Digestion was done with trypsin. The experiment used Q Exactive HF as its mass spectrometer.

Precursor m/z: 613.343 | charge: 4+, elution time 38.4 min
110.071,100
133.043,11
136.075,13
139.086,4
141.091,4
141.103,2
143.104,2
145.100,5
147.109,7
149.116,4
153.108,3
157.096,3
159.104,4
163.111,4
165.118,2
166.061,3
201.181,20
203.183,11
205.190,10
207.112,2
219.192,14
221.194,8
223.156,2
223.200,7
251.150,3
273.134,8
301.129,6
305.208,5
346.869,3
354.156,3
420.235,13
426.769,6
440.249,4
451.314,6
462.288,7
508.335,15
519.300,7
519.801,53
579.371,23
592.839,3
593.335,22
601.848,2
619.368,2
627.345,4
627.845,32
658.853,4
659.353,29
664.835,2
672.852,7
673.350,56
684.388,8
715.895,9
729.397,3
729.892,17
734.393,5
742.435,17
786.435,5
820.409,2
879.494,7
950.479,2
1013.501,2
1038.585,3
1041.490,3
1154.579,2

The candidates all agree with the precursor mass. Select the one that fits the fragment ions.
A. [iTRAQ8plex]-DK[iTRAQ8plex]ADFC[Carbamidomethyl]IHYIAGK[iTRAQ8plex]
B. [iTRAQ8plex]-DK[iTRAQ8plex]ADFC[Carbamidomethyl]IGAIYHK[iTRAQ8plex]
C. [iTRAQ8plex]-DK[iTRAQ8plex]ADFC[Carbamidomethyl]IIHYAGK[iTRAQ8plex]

[iTRAQ8plex]-DK[iTRAQ8plex]ADFC[Carbamidomethyl]IIHYAGK[iTRAQ8plex] (C).

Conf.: 99%
Peak labels: {"immonium H": 110.071, "immonium C(cam)": 133.043, "immonium Y": 136.075, "int. IH": 251.150, "int. HY-CO": 273.134, "int. HY": 301.129, "whole tag": 305.208, "b1": 420.235, "b2(2+)": 426.769, "y5(2+)": 440.249, "y1": 451.314, "b3(2+)": 462.288, "y2": 508.335, "b4(2+)": 519.801, "y3": 579.371, "b5(2+)": 593.335, "int. K[iTRAQ8plex]AD": 619.368, "b6-NH3(2+)": 664.835, "b6(2+)": 673.350, "b7(2+)": 729.892, "y4": 742.435, "b8(2+)": 786.435, "y5": 879.494}